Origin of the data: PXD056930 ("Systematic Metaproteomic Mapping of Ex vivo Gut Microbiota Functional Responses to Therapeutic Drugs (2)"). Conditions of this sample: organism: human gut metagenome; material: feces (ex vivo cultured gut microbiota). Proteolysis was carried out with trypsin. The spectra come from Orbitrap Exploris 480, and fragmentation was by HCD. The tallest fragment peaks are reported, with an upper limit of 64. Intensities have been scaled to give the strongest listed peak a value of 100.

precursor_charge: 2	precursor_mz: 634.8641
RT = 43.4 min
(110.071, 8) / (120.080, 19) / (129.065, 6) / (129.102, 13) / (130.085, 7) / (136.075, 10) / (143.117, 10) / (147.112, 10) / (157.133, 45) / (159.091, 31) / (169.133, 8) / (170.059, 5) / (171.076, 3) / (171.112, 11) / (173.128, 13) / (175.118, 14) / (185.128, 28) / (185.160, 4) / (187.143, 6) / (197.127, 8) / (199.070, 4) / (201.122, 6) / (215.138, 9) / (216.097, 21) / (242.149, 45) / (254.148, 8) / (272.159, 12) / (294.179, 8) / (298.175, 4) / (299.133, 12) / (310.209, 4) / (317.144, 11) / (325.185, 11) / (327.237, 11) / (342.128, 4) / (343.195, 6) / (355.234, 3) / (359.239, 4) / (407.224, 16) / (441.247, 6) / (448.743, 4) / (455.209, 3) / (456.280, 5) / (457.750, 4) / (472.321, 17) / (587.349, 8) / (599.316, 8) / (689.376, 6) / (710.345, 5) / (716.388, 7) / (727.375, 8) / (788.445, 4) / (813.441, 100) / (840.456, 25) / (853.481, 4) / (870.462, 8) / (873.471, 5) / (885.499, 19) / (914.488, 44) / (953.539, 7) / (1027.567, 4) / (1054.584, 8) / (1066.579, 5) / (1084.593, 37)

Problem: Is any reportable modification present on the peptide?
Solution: No.

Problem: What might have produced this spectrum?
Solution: ALGLTPEDILAR
Confidence in the match: confident, 99%

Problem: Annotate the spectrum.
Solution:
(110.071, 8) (?) / (120.080, 19) (?) / (129.065, 6) (?) / (129.102, 13) (?) / (130.085, 7) (?) / (136.075, 10) (?) / (143.117, 10) (int(LG-CO)) / (147.112, 10) (?) / (157.133, 45) (a2) / (159.091, 31) (?) / (169.133, 8) (?) / (170.059, 5) (?) / (171.076, 3) (?) / (171.112, 11) (int(LG)) / (173.128, 13) (?) / (175.118, 14) (y1) / (185.128, 28) (b2) / (185.160, 4) (?) / (187.143, 6) (int(LT-CO)) / (197.127, 8) (int(LT-H2O)) / (199.070, 4) (?) / (201.122, 6) (?) / (215.138, 9) (int(LT)) / (216.097, 21) (?) / (242.149, 45) (b3) / (254.148, 8) (int(GLT-H2O)) / (272.159, 12) (int(GLT)) / (294.179, 8) (?) / (298.175, 4) (?) / (299.133, 12) (?) / (310.209, 4) (?) / (317.144, 11) (?) / (325.185, 11) (?) / (327.237, 11) (a4) / (342.128, 4) (int(PED)) / (343.195, 6) (?) / (355.234, 3) (b4) / (359.239, 4) (y3) / (407.224, 16) (y7^2+) / (441.247, 6) (?) / (448.743, 4) (y8-H2O^2+) / (455.209, 3) (int(PEDI)) / (456.280, 5) (b5) / (457.750, 4) (y8^2+) / (472.321, 17) (y4) / (587.349, 8) (y5) / (599.316, 8) (?) / (689.376, 6) (?) / (710.345, 5) (?) / (716.388, 7) (y6) / (727.375, 8) (?) / (788.445, 4) (?) / (813.441, 100) (y7) / (840.456, 25) (?) / (853.481, 4) (?) / (870.462, 8) (?) / (873.471, 5) (?) / (885.499, 19) (?) / (914.488, 44) (y8) / (953.539, 7) (?) / (1027.567, 4) (y9) / (1054.584, 8) (?) / (1066.579, 5) (y10-H2O) / (1084.593, 37) (y10)
Further peaks fit a co-eluting peptide: TNTILQSAFFK, 2+, precursor 635.35. Ions: y1 = 147.112 | b2 = 216.097 | y2 = 294.179 | b3 = 317.144 | y3 = 441.247 | y5 = 599.316 | y6 = 727.375 | y7 = 840.456 | y8 = 953.539 | y9 = 1054.584